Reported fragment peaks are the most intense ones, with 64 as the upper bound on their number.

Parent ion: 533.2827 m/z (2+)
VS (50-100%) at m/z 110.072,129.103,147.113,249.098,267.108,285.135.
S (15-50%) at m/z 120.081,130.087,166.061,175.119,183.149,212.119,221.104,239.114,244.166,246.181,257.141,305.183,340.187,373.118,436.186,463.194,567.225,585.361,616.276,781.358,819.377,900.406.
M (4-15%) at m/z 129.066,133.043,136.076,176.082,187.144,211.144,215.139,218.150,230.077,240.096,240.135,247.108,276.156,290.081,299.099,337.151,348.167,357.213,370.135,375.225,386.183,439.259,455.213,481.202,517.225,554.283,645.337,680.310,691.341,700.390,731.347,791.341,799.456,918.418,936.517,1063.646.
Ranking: {"EHVDPIEVK": "secure"}
Molecular formula: C47H76N12O16; Mass error: +0.6 ppm; Backbone bonds with an ion: 7 of 8; Neutral mass: 1064.551 Da; Residues whose order the peaks leave open: P5-I6
Ions assigned: 110.072 -> imm H; 129.103 -> y1-18; 130.087 -> y1-17; 147.113 -> y1; 239.114 -> a2; 246.181 -> y2; 249.098 -> b2-18; 267.108 -> b2; 340.187 -> int. PIE; 348.167 -> b3-18; 357.213 -> y3-18; 375.225 -> y3; 439.259 -> int. PIEV; 455.213 -> int. DPIE; 463.194 -> b4-18; 481.202 -> b4; 585.361 -> y5; 691.341 -> b6; 700.390 -> y6; 799.456 -> y7; 936.517 -> y8

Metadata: Organisms in this study: Spodoptera frugiperda and Trichoplusia ni. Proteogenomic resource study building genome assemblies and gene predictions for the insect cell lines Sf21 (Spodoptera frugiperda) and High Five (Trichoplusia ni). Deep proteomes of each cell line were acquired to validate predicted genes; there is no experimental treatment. The proteins underwent trypsin digestion. The peak lists were processed by MaxQuant, which moves fragments of known charge to their 1+ m/z.